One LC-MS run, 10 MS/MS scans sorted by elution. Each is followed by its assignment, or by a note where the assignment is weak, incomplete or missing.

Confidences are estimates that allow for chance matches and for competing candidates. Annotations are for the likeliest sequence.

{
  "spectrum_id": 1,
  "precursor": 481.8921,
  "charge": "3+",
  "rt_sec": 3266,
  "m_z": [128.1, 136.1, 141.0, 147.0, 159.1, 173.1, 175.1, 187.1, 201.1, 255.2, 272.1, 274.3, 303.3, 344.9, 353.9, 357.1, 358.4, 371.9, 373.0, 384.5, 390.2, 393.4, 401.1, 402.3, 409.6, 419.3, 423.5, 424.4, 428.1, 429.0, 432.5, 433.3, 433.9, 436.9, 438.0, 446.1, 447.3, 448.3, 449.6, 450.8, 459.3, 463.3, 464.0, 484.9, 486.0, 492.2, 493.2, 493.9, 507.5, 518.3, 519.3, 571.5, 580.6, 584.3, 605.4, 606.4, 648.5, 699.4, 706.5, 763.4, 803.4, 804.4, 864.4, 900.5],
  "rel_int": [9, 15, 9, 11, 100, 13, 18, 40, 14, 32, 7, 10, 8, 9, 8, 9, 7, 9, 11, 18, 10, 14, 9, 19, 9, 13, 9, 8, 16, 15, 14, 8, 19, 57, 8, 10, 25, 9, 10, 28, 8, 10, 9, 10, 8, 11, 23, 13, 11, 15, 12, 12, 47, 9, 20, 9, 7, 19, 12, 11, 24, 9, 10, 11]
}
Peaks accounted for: 147.0 -> y1; 159.1 -> a2; 187.1 -> b2; 272.1 -> b6-H3PO4++; 353.9 -> y7++; 390.2 -> y3; 402.3 -> y8++; 436.9 -> y9-H3PO4++; 447.3 -> y4; 448.3 -> y4 M+1; 449.6 -> precursor-H3PO4+++; 518.3 -> y5; 580.6 -> y12-H3PO4++; 605.4 -> y6; 606.4 -> y6 M+1; 706.5 -> y7; 803.4 -> y8; 804.4 -> y8 M+1
Peptide call: DASSLS[Phospho]PTSAGSRK
P(correct): 98%
Precursor error: +9.8 ppm; Taxon: Saccharomyces cerevisiae

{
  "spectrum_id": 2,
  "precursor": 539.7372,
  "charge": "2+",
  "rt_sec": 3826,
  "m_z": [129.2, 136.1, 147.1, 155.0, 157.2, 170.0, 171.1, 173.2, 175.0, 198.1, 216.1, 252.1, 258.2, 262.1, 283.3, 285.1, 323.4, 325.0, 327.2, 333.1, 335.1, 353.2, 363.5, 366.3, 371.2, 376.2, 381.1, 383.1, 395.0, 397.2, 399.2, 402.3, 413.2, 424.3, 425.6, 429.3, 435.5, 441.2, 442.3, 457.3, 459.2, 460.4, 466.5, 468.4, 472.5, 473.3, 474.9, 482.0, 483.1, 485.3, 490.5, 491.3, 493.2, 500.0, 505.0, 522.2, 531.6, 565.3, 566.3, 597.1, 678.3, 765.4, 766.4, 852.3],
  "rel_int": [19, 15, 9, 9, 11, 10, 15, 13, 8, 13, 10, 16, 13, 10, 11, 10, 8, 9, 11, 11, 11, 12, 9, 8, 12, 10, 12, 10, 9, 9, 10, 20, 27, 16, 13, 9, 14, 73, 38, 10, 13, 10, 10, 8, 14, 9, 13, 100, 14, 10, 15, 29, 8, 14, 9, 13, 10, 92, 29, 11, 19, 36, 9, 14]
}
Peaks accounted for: 136.1 -> imm(Y); 157.2 -> y1-H2O; 175.0 -> y1; 198.1 -> b2-H2O; 216.1 -> b2; 262.1 -> y2; 285.1 -> b3-H2O; 333.1 -> y3; 399.2 -> b4-NH3; 402.3 -> y4-H3PO4; 565.3 -> y5-H3PO4; 566.3 -> y5-H3PO4 M+1; 678.3 -> y6-H3PO4; 765.4 -> y7-H3PO4; 766.4 -> y7-H3PO4 M+1; 852.3 -> y8-H3PO4
Peptide call: QSSIYS[Phospho]ASR
P(correct): 85%
Also possible: QSSIYSAS[Phospho]R (prob. 15%)
Precursor error: +9.9 ppm; Taxon: Saccharomyces cerevisiae

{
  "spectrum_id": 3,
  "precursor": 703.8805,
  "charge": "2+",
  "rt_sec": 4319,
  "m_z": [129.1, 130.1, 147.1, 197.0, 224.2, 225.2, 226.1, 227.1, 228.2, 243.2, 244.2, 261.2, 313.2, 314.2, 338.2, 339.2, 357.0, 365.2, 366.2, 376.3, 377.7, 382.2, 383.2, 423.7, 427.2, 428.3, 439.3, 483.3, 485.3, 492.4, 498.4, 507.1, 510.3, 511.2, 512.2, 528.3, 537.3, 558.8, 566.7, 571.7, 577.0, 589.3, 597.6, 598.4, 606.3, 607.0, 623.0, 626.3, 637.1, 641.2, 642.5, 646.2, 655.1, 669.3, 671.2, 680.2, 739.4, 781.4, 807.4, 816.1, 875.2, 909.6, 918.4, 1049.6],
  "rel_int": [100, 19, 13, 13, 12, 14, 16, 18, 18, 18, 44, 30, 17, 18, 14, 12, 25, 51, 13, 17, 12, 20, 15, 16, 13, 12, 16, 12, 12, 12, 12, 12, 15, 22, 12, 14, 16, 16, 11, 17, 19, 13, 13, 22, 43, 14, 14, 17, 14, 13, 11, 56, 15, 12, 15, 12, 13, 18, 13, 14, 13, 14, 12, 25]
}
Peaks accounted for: 129.1 -> y1-H2O; 147.1 -> y1; 224.2 -> b2-H2O; 225.2 -> b2-NH3; 226.1 -> y2-H2O; 227.1 -> y2-NH3; 244.2 -> y2; 313.2 -> y3-H3PO4; 338.2 -> b3-H2O; 498.4 -> y4; 528.3 -> y6-H3PO4; 537.3 -> b5-H2O; 626.3 -> y6; 655.1 -> precursor-H3PO4++; 739.4 -> y7; 781.4 -> b7; 909.6 -> b9
Peptide call: KINQALLGASS[Phospho]PK
P(correct): 75%
Also possible: KINQALLGAS[Phospho]SPK (prob. 25%)
Taxon: Saccharomyces cerevisiae

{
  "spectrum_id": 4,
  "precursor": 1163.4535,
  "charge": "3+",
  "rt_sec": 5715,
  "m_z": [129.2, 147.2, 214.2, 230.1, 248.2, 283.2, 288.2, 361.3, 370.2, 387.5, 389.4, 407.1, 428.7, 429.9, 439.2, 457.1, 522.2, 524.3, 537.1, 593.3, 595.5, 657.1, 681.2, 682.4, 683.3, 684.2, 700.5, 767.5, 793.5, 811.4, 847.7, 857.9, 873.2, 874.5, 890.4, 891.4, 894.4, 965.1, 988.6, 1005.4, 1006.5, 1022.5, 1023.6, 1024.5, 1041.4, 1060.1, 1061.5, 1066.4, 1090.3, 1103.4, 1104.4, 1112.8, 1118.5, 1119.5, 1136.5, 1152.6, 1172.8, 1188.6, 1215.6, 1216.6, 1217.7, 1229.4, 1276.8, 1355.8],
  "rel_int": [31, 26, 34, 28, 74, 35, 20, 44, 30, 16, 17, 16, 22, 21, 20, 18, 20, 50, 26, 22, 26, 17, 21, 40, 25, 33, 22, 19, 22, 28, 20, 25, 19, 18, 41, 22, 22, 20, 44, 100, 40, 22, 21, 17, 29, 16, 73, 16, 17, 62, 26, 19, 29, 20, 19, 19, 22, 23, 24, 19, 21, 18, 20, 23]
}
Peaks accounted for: 129.2 -> a1 or y1-H2O; 147.2 -> y1; 214.2 -> b2; 248.2 -> y2; 283.2 -> b3-H3PO4; 361.3 -> y3; 370.2 -> b4-H3PO4; 524.3 -> y4; 537.1 -> b5-H2O; 595.5 -> y5; 682.4 -> y6; 684.2 -> b6-H2O; 793.5 -> y7-H2O or y14++; 811.4 -> y7; 873.2 -> b8; 890.4 -> b9-H3PO4; 891.4 -> b9-H3PO4 M+1; 1005.4 -> b10-H3PO4; 1006.5 -> b10-H3PO4 M+1; 1041.4 -> y9; 1103.4 -> b10; 1104.4 -> b10 M+1; 1118.5 -> b11-H3PO4; 1119.5 -> b11-H3PO4 M+1; 1215.6 -> b22-H2O++
Peptide call: RGS[Phospho]SSFGNDDINNNDDDDDANEDDESAYLTK
P(correct): 60%
Also possible: RGSS[Phospho]SFGNDDINNNDDDDDANEDDESAYLTK (prob. 25%); RGSSS[Phospho]FGNDDINNNDDDDDANEDDESAYLTK (prob. 15%)
Taxon: Saccharomyces cerevisiae

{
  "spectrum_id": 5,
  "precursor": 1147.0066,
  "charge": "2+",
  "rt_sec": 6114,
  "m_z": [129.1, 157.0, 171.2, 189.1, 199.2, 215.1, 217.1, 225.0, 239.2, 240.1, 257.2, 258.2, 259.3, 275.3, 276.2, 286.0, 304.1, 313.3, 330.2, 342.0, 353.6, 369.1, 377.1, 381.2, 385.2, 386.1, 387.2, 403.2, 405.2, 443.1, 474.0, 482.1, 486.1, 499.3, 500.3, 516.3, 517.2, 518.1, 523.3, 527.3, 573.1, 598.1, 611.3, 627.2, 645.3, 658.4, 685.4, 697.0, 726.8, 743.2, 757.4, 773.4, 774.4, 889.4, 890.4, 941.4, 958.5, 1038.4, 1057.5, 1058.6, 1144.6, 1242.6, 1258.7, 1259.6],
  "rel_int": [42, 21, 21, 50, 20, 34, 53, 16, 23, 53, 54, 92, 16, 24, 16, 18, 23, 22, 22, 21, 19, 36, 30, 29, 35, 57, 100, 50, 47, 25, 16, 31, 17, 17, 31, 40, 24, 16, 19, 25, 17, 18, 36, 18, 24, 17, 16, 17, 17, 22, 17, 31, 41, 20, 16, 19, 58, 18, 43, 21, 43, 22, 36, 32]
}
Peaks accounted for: 129.1 -> y1-H2O; 171.2 -> b2-H2O; 189.1 -> b2; 257.2 -> y2-H2O; 258.2 -> b3-H2O or y2-NH3; 275.3 -> y2; 377.1 -> a4; 385.2 -> y3-H2O; 386.1 -> y3-NH3; 387.2 -> b4-H2O; 403.2 -> y3; 405.2 -> b4; 499.3 -> y4-NH3; 500.3 -> b5-H2O; 516.3 -> y4; 627.2 -> y5-H2O; 645.3 -> y5; 658.4 -> b7-H2O; 757.4 -> y6-NH3; 773.4 -> b8-NH3; 774.4 -> y6; 889.4 -> y7; 958.5 -> y8-H3PO4; 1038.4 -> y8-H2O; 1057.5 -> y9-H3PO4; 1058.6 -> y9-H3PO4 M+1; 1144.6 -> y10-H3PO4; 1242.6 -> y10
Peptide call: TSSEISANFNSVS[Phospho]DEELQQK
P(correct): 95%
Precursor error: +8.4 ppm; Taxon: Saccharomyces cerevisiae

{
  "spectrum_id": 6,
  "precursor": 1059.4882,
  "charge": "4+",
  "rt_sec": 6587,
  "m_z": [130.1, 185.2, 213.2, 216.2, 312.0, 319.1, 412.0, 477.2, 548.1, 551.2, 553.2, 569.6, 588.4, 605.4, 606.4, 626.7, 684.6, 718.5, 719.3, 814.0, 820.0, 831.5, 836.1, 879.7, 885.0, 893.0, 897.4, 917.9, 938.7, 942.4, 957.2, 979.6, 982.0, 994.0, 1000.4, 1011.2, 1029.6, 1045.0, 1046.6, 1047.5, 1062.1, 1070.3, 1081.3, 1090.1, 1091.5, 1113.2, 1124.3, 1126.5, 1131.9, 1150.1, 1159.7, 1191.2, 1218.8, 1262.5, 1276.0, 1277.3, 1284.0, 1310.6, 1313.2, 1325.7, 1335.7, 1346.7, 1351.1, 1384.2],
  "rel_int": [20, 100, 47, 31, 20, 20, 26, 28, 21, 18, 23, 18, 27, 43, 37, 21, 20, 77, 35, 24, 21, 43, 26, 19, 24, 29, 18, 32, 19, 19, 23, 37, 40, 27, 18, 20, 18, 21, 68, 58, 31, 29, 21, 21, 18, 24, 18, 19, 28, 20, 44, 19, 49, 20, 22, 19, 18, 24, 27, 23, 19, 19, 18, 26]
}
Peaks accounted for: 130.1 -> y1-NH3; 185.2 -> a2; 213.2 -> b2; 319.1 -> y3; 477.2 -> y5; 588.4 -> y6-NH3; 605.4 -> y6; 718.5 -> y7; 719.3 -> y7 M+1; 831.5 -> y8; 1000.4 -> y19++; 1029.6 -> y10-NH3; 1046.6 -> y10; 1070.3 -> b19-H3PO4++; 1159.7 -> y11
Peptide call: VISQDTQPHQQKS[Phospho]PSHDNEAGS[Phospho]VDNSEISQLLQSAATK
P(correct): 20%
Also possible: VISQDTQPHQQKS[Phospho]PSHDNEAGSVDNS[Phospho]EISQLLQSAATK (prob. 15%); VISQDTQPHQQKS[Phospho]PS[Phospho]HDNEAGSVDNSEISQLLQSAATK (prob. 15%); VIS[Phospho]QDTQPHQQKS[Phospho]PSHDNEAGSVDNSEISQLLQSAATK (prob. 10%); another sequence or form (prob. 40%)

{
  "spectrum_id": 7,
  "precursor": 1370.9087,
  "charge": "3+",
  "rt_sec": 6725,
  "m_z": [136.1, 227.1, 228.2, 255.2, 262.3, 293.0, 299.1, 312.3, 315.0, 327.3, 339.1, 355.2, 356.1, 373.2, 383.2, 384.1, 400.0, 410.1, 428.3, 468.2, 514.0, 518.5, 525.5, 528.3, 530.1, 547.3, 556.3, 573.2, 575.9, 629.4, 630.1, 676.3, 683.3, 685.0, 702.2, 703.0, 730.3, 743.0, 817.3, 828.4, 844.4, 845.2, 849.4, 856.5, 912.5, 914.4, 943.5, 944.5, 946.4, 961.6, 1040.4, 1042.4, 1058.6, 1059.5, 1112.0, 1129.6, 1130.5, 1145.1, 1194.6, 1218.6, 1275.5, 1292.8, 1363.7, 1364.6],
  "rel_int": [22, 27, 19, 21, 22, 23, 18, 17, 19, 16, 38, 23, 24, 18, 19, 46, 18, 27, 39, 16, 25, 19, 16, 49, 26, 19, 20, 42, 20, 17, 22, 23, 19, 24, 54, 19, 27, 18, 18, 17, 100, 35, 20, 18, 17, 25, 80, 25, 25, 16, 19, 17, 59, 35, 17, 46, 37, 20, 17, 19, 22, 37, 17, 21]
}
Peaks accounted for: 136.1 -> imm(Y); 262.3 -> y2; 299.1 -> b3-H2O; 373.2 -> y3-H2O; 428.3 -> b4-H2O; 528.3 -> y4; 629.4 -> y5; 730.3 -> y6; 817.3 -> b7-H2O; 844.4 -> y7; 845.2 -> y7 M+1; 943.5 -> y8; 944.5 -> y8 M+1; 1040.4 -> y9-H2O; 1058.6 -> y9; 1059.5 -> y9 M+1; 1112.0 -> y20++; 1129.6 -> y10; 1130.5 -> y10 M+1; 1292.8 -> y11; 1363.7 -> y12
Peptide call: TSQEYEPIQWS[Phospho]DESQTNNDSVNDAYADVNTTHESR
P(correct): 40%
Also possible: TSQEYEPIQWSDES[Phospho]QTNNDSVNDAYADVNTTHESR (prob. 20%); TS[Phospho]QEYEPIQWSDESQTNNDSVNDAYADVNTTHESR (prob. 10%); T[Phospho]SQEYEPIQWSDESQTNNDSVNDAYADVNTTHESR (prob. 10%); another sequence or form (prob. 20%)

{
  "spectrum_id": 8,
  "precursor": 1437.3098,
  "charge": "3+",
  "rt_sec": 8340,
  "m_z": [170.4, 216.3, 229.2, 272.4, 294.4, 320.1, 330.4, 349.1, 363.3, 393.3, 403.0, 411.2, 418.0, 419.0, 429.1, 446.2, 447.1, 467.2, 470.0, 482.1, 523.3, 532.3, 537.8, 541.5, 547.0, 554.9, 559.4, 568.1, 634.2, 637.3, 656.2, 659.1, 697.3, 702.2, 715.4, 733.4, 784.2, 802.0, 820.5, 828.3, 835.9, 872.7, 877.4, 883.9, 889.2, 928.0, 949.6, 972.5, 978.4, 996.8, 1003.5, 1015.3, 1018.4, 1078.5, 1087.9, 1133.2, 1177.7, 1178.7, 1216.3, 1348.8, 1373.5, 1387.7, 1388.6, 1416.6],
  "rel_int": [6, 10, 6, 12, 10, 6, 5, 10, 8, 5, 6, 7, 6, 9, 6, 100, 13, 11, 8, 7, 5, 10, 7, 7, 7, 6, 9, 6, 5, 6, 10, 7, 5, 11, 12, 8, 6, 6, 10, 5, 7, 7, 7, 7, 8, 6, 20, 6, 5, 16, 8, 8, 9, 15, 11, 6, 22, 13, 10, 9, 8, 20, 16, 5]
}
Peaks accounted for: 349.1 -> y3; 418.0 -> b4; 446.2 -> y4; 447.1 -> y4 M+1; 532.3 -> b5; 559.4 -> y5; 715.4 -> b7-NH3 or y7-H2O; 733.4 -> y7; 820.5 -> y8; 949.6 -> y9; 1078.5 -> y10; 1177.7 -> y11; 1178.7 -> y11 M+1; 1348.8 -> b13-H2O; 1387.7 -> y13; 1388.6 -> y13 M+1
Peptide call: SDSQNSLSTIGEFSPSSSEWTNESPST[Phospho]PIVEESSSIPSSR
P(correct): 25%
Also possible: SDSQNS[Phospho]LSTIGEFSPSSSEWTNESPSTPIVEESSSIPSSR (prob. 10%); SDSQNSLSTIGEFS[Phospho]PSSSEWTNESPSTPIVEESSSIPSSR (prob. 10%); SDSQNSLSTIGEFSPSSSEWTNES[Phospho]PSTPIVEESSSIPSSR (prob. 10%); another sequence or form (prob. 45%)

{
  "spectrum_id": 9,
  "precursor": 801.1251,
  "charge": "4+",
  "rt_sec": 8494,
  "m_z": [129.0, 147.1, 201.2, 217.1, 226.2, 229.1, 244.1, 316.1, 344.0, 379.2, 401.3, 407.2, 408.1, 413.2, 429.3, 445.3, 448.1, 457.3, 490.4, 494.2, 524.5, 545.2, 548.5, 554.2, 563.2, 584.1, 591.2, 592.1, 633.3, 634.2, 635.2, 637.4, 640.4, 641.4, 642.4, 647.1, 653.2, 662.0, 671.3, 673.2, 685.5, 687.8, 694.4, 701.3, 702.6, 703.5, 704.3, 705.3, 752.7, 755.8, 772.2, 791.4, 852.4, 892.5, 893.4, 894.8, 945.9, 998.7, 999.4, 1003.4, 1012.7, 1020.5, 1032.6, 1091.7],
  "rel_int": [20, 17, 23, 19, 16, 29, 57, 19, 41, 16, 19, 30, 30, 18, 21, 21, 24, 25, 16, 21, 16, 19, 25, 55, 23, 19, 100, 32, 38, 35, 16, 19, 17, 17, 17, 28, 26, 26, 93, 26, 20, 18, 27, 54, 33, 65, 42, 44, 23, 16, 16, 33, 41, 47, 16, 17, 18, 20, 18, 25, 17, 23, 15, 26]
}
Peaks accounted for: 129.0 -> y1-H2O; 147.1 -> y1; 201.2 -> a2; 229.1 -> b2; 316.1 -> a3; 344.0 -> b3; 457.3 -> b4; 494.2 -> y4; 591.2 -> y5; 592.1 -> y5 M+1; 791.4 -> y7; 892.5 -> y8; 893.4 -> y8 M+1; 1020.5 -> y9 or b18++; 1091.7 -> b20++ or y10
Peptide call: IDDLLDWDGPKS[Phospho]DTDTTAAAQTSLPFAEK
P(correct): 30%
Also possible: IDDLLDWDGPKSDTDTT[Phospho]AAAQTSLPFAEK (prob. 25%); IDDLLDWDGPKSDTDT[Phospho]TAAAQTSLPFAEK (prob. 20%); IDDLLDWDGPKSDT[Phospho]DTTAAAQTSLPFAEK (prob. 20%)
Taxon: Saccharomyces cerevisiae

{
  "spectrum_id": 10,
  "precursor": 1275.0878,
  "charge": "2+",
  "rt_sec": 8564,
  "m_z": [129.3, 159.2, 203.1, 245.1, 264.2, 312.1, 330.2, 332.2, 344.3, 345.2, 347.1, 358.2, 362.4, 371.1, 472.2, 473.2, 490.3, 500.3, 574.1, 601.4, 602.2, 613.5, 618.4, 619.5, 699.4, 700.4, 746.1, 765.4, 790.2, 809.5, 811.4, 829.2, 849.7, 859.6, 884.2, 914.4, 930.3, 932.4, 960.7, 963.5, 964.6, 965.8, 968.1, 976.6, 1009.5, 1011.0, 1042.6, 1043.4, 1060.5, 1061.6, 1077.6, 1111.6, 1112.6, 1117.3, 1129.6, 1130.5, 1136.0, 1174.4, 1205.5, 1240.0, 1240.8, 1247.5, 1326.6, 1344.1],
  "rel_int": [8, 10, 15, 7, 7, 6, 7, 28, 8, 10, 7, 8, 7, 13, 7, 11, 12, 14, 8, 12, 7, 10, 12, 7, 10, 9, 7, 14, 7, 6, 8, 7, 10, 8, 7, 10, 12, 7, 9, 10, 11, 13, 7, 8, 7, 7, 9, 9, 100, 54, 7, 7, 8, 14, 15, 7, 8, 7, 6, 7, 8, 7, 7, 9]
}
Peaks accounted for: 159.2 -> a2; 344.3 -> y3-H2O; 345.2 -> y3-NH3; 362.4 -> y3; 371.1 -> b4-H2O; 472.2 -> y4-H2O; 473.2 -> y4-NH3; 490.3 -> y4; 500.3 -> b5-H2O; 601.4 -> y5-NH3; 618.4 -> y5; 765.4 -> y6; 963.5 -> y8; 1042.6 -> y9-H2O; 1060.5 -> y9; 1061.6 -> y9 M+1; 1129.6 -> y10-H3PO4; 1130.5 -> y10-H3PO4 M+1
Peptide call: SVSDELDTFLSQS[Phospho]PPTFQQQSK
P(correct): 60%
Also possible: SVSDELDTFLS[Phospho]QSPPTFQQQSK (prob. 20%); SVSDELDT[Phospho]FLSQSPPTFQQQSK (prob. 5%); another sequence or form (prob. 15%)
Taxon: Saccharomyces cerevisiae

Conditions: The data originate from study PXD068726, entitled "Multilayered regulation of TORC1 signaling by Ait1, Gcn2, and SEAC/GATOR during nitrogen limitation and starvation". In terms of species, the sample is from Saccharomyces cerevisiae. Proteins reduced/alkylated (TCEP, iodoacetamide), digested with LysC then trypsin, C18 desalted, phosphopeptides enriched with Ti(IV)-IMAC (flow-through kept for total protein); label-free LC-MS/MS on Orbitrap Fusion Lumos. Proteins were proteolysed with trypsin. Acquisition was done on Orbitrap Fusion Lumos. MS2 resolution: low (0.5 m/z tolerance).